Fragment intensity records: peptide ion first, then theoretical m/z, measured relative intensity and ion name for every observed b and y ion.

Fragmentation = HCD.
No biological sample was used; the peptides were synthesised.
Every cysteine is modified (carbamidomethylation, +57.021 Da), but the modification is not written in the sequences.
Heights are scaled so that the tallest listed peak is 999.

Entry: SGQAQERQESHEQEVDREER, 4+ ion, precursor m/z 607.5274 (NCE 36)
145.061 ... 160 <b2+>
175.119 ... 190 <y1+>
273.119 ... 130 <b3+>
295.156 ... 150 <y4++>
304.162 ... 80 <y2+>
344.156 ... 20 <b4+>
402.204 ... 70 <y6++>
442.873 ... 60 <y10+++>
443.212 ... 50 <b8++>
471.883 ... 90 <y11+++>
472.215 ... 50 <b5+>
530.755 ... 150 <y8++>
595.276 ... 180 <y9++>
601.258 ... 10 <b6+>
609.617 ... 110 <y14+++>
652.632 ... 180 <y15+++>
663.805 ... 120 <y10++>
695.318 ... 310 <y16+++>
707.321 ... 180 <y11++>
718.997 ... 999 <y17+++>
757.359 ... 20 <b7+>
761.683 ... 200 <y18+++>
771.843 ... 40 <y12++>
780.690 ... 150 <y19+++>
835.872 ... 40 <y13++>
1014.460 ... 50 <b9+>

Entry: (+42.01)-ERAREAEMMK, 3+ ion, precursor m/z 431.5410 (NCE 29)
147.113 ... 220 <y1+>
278.153 ... 90 <y2+>
328.162 ... 10 <b2+>
342.675 ... 40 <b5++>
378.193 ... 70 <b6++>
409.194 ... 30 <y3+>
442.715 ... 999 <b7++>
508.235 ... 839 <b8++>
573.755 ... 470 <b9++>
884.422 ... 10 <b7+>
1015.463 ... 30 <b8+>

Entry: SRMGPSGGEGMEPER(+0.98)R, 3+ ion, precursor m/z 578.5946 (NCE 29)
175.119 ... 70 <y1+>
244.140 ... 50 <b2+>
279.653 ... 300 <y4++>
332.204 ... 70 <y2+>
365.669 ... 30 <b8++>
375.181 ... 20 <b3+>
430.190 ... 60 <b9++>
432.202 ... 40 <b4+>
458.701 ... 150 <b10++>
461.247 ... 40 <y3+>
524.221 ... 100 <b11++>
558.299 ... 999 <y4+>
588.742 ... 80 <b12++>
616.287 ... 80 <b6+>
673.309 ... 90 <b7+>
687.342 ... 300 <y5+>
730.330 ... 140 <b8+>
818.383 ... 70 <y6+>
859.373 ... 240 <b9+>
875.404 ... 150 <y7+>
916.394 ... 410 <b10+>
1047.435 ... 180 <b11+>
1176.477 ... 130 <b12+>

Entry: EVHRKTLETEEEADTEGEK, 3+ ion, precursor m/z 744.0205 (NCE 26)
147.113 ... 140 <y1+>
333.177 ... 559 <y3+>
497.277 ... 420 <b8++>
547.801 ... 539 <b9++>
563.267 ... 500 <y5+>
612.323 ... 999 <b10++>
676.844 ... 859 <b11++>
678.294 ... 190 <y6+>
741.365 ... 969 <b12++>
749.331 ... 629 <y7+>
776.884 ... 140 <b13++>
834.397 ... 370 <b14++>
878.374 ... 779 <y8+>
949.442 ... 380 <b16++>
977.953 ... 160 <b17++>
1001.472 ... 190 <y17++>
1007.416 ... 699 <y9+>
1042.474 ... 160 <b18++>
1136.459 ... 420 <y10+>
1237.507 ... 390 <y11+>